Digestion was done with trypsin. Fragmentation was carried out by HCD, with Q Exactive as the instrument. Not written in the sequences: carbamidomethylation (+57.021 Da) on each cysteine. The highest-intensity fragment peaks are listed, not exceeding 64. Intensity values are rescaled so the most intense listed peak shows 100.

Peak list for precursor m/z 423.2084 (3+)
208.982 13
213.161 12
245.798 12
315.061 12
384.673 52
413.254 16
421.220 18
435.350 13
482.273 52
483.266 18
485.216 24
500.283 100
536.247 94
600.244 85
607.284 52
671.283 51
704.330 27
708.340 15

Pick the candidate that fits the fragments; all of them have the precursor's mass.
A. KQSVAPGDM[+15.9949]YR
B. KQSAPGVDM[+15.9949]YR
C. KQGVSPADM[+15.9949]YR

Candidate C. How many b and y ions does each candidate match? 2 for A, 2 for B and 6 for C.

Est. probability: 99%
What each peak is: b5 500.283 | y4-CH4SO 536.247 | y4 600.244 | y5-CH4SO 607.284 | y6++ 384.673 | b5-H2O 482.273 | y5 671.283 | y3 485.216 | b5-NH3 483.266 | y3-CH4SO 421.220 | b4 413.254